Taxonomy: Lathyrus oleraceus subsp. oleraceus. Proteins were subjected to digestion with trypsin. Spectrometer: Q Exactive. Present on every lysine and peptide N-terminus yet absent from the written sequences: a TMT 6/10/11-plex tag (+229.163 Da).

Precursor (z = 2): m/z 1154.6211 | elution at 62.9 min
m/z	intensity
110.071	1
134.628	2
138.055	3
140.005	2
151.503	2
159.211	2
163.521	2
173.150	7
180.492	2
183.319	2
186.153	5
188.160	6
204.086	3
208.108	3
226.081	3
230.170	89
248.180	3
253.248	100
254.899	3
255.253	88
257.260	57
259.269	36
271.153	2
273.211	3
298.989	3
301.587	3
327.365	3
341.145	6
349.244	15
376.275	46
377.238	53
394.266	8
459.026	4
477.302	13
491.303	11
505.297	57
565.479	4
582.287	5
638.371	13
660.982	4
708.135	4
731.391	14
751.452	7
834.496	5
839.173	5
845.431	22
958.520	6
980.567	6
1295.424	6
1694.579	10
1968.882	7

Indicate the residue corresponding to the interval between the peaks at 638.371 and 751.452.
The match is leucine or isoleucine (L/I): gap 113.081, residue mass 113.084.

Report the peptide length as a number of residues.
It contains 15 residues.

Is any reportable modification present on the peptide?
Negative.

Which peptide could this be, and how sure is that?
FQPENLQQNQTIFDK
Posterior probability: 99%

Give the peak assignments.
  376.275 y1
  491.303 y2
  638.371 y3
  751.452 y4
  980.567 y6
  377.238 b1
  505.297 b2
  731.391 b4
  845.431 b5
  958.520 b6
  834.496 y5-H2O
  349.244 a1
  477.302 a2
  341.145 int. PEN
  582.287 int. PENLQ
  230.170 intact tag